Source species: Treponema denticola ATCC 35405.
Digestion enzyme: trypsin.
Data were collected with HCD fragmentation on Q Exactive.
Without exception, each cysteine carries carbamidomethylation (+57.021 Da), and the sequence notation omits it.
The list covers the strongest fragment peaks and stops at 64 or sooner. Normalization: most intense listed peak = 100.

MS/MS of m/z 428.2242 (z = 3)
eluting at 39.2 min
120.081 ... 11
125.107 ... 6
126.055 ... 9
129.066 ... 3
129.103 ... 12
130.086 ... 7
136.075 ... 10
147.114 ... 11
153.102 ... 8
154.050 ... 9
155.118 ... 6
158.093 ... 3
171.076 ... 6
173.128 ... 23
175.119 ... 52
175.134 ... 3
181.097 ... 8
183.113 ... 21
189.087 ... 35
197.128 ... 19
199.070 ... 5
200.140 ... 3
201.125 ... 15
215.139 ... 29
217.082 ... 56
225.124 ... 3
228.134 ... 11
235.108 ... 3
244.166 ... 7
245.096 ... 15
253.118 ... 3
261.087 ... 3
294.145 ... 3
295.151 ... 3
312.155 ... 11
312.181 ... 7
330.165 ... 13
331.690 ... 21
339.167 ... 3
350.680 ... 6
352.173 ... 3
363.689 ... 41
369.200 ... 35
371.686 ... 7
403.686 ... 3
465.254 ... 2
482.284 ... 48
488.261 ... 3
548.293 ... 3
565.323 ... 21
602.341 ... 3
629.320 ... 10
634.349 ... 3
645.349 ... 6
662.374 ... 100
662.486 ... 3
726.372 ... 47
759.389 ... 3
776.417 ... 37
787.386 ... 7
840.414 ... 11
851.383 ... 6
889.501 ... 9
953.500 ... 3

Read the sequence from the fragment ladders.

A neutral mass of 1281.651 Da follows from the precursor at m/z 428.2242 with charge 3+.

With water plus a proton (19.018) as the starting point, the y ladder from the C-terminus reads:
y1 175.119: +156.101 = R
y2 312.181: +137.062 = H
y3 369.200: +57.019 = G
y4 482.284: +113.084 = L/I
y5 629.320: +147.036 = M(+15.99)
y6 726.372: +97.052 = P
y7 840.414: +114.042 = N
y8 953.500: +113.086 = L/I
From the last y ion up to MH+: 329.16 = an unread stretch

From a start of one proton (1.007), the b ions read from the N-terminal end:
b2 201.125: +200.118 = a gap that may be L/I + S, or T + V (this step gives no order)
b3 330.165: +129.040 = E

Combined: [200.118 Da]ELNPM[Oxidation]LGHR. These steps give only the mass of each gap. I and L are not distinguished.

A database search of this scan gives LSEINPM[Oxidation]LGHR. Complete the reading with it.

200.118 = LS (calculated 200.116)
Whole peptide: calculated 1281.650 Da, measured 1281.651.

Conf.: secure, 99%
What each peak is: 175.12 [y1], 312.18 [y2], 369.20 [y3], 482.28 [y4], 629.32 [y5], 726.37 [y6], 363.69 [y6(2+)], 840.41 [y7], 953.50 [y8], 201.13 [b2], 330.17 [b3], 158.09 [y1-17], 295.15 [y2-17], 352.17 [y3-17], 465.25 [y4-17], 565.32 [y5-64], 662.37 [y6-64], 331.69 [y6-64(2+)], 776.42 [y7-64], 889.50 [y8-64], 183.11 [b2-18], 312.16 [b3-18], 173.13 [a2]